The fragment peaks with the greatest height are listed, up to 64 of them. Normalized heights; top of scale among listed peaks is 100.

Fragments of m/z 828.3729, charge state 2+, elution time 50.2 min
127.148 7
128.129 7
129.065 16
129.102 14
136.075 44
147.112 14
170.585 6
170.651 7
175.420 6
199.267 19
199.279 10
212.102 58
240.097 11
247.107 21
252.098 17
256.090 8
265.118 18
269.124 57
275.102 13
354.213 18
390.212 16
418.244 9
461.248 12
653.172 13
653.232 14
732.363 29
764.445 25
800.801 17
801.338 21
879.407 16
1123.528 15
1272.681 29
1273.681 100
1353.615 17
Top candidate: EYEQNLM(ox)GDVAGWK (prob. 0.90)
Modified residues: oxidation on M7 | Error: +0.9 ppm | Explained intensity: 25% | Taxon: Schistosoma mansoni
Annotation: 147.11 y1, 390.21 y3, 461.25 y4, 732.36 y7, 879.41 y8, 129.10 y1-H2O, 275.10 b2-H2O, 265.12 a2, 136.08 immonium Y

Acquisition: The sample analysed here came from Schistosoma mansoni. Sample conditions: material: esophageal fragment of adult worm; time: adult, 45 days after mouse infection. The digestion used trypsin. What were the spectra measured on? Q Exactive HF.